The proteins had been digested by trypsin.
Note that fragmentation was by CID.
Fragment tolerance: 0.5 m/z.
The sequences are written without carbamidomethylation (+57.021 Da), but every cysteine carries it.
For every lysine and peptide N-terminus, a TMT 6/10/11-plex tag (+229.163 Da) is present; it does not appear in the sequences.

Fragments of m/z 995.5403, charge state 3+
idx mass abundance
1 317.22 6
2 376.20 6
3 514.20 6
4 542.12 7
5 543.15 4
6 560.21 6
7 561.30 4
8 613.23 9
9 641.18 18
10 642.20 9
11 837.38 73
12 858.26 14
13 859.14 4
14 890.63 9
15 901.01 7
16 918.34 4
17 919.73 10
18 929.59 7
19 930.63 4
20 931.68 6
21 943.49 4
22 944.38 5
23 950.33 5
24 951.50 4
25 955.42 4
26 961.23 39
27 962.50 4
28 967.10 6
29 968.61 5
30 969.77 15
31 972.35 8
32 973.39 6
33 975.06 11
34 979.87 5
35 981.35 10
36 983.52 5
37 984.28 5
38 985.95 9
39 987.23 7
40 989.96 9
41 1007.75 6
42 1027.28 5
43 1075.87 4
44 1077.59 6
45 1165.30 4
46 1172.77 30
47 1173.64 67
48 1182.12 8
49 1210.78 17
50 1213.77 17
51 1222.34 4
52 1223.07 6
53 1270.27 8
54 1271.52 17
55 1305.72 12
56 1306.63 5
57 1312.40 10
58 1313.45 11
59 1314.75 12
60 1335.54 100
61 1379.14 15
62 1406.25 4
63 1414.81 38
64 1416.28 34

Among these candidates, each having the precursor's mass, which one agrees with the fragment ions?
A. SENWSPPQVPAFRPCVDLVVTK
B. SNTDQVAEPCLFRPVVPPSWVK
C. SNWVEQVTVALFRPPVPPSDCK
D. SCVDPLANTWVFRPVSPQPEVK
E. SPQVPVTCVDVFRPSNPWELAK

Final answer: E, SPQVPVTCVDVFRPSNPWELAK.

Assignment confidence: 99%
Ions assigned: {"y1 +K": 376.20, "y3 +LA": 560.21, "y6 +PWE": 972.35, "y8 +SN": 1173.64, "y18++": 1172.77, "y19++ +V": 1222.34, "b1 +S": 317.22, "b3 +PQ": 542.12, "b4 +V": 641.18, "b6 +PV": 837.38, "b10": 1312.40, "y6-NH3": 955.42, "a3": 514.20, "a4": 613.23, "b13++ or y5-NH3": 858.26, "b4 isotope": 642.20, "y6 isotope": 973.39}